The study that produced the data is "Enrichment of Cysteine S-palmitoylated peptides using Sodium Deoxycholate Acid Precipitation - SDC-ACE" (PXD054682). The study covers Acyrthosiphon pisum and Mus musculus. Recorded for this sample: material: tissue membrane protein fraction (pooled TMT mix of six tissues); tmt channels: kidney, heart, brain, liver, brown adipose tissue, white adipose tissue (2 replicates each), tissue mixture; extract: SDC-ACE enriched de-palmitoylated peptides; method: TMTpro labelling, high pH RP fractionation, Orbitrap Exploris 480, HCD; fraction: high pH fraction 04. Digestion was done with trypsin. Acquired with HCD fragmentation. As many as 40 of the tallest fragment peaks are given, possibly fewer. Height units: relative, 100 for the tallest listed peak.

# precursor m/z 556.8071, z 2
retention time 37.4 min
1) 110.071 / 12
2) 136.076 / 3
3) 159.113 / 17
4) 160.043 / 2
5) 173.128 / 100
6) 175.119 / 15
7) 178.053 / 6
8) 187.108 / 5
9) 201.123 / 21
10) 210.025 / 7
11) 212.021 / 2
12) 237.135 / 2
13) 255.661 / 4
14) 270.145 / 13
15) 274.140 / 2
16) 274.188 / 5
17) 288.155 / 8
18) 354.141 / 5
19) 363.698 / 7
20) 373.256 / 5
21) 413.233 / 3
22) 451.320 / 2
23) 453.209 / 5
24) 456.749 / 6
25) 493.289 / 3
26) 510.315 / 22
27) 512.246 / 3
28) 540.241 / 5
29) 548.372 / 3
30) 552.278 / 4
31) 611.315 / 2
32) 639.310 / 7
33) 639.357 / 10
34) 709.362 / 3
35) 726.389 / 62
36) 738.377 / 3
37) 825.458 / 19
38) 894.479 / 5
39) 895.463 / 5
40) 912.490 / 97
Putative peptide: SISVSEHVVR (prob. 99%)
Precursor error: +1.0 ppm | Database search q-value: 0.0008 | Protein match: Tuberin (Tsc2, Q61037) | Location: 979-988 | Organism: Mus musculus | Measured neutral mass: 1111.600 Da
Annotation: {"110.071": "Imm-H", "159.113": "int(SV-CO)", "173.128": "a2", "175.119": "y1", "187.108": "int(SV)", "201.123": "b2", "237.135": "int(HV)", "270.145": "b3-H2O", "274.140": "int(SVS)", "274.188": "y2", "288.155": "b3", "354.141": "int(SEH)", "363.698": "y6²⁺", "373.256": "y3", "413.233": "y7²⁺", "453.209": "int(VSEH)", "456.749": "y8²⁺", "493.289": "y4-NH3", "510.315": "y4", "639.357": "y5", "709.362": "y6-NH3", "726.389": "y6", "825.458": "y7", "894.479": "y8-H2O", "895.463": "y8-NH3", "912.490": "y8"}